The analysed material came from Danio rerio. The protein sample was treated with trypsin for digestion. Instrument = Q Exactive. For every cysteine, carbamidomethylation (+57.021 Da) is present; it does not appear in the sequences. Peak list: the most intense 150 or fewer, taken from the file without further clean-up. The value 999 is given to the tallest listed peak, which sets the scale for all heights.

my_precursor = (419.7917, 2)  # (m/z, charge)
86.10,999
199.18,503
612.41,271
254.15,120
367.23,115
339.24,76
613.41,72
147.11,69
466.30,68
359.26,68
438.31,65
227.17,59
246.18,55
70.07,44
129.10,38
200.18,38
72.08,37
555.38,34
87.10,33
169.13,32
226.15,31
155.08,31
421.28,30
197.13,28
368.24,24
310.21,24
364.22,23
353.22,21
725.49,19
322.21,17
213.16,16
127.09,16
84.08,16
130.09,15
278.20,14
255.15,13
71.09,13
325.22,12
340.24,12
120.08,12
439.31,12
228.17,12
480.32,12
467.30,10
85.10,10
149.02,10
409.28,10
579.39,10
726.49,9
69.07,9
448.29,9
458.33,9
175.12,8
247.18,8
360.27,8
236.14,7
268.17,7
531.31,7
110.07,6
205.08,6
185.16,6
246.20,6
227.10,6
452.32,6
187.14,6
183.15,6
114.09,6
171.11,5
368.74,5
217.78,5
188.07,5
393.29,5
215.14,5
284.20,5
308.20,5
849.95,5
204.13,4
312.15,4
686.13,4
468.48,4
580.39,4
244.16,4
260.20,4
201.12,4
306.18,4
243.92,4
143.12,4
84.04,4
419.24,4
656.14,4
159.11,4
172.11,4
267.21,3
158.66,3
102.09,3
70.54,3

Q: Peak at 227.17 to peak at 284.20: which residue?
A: That is a gap of 57.03, so it matches glycine (G) (residue mass 57.02).

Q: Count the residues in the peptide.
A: 8 amino acid residues.

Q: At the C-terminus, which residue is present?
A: Residue: lysine (K).

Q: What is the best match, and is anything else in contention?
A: LIGPVLVK
Est. probability: 0.99
Lower-ranked matches: n/a

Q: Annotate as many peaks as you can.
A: {"86.10": "imm L/I", "199.18": "a_2", "612.41": "y_6", "254.15": "internal GPV", "367.23": "internal IGPV", "613.41": "y_6 M+1", "147.11": "y_1", "359.26": "y_3", "227.17": "b_2", "246.18": "y_2", "70.07": "imm P", "129.10": "y_1-H2O", "200.18": "a_2 M+1", "72.08": "imm V", "555.38": "y_5", "87.10": "imm L/I M+1", "169.13": "internal PV-CO", "155.08": "internal GP", "197.13": "internal PV", "368.24": "internal IGPV M+1", "310.21": "internal PVL", "725.49": "y_7", "213.16": "internal VL", "127.09": "internal GP-CO", "84.08": "imm K-NH3", "130.09": "y_1-NH3", "278.20": "y_5^2", "255.15": "internal GPV M+1", "480.32": "b_5", "409.28": "internal PVLV", "726.49": "y_7 M+1", "458.33": "y_4", "247.18": "y_2 M+1", "360.27": "y_3 M+1", "268.17": "internal IGP", "185.16": "internal VL-CO", "452.32": "a_5", "171.11": "internal IG", "284.20": "b_3", "143.12": "internal IG-CO"}

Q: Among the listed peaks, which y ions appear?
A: y1, y2, y3, y4, y5, y6 and y7.

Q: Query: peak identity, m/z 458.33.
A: m/z 458.33 is y_4: the last 4 residues (VLVK), charge 1+.

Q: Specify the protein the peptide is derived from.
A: Prefoldin subunit 6 (pfdn6, Q7SX94), residues 59 to 66.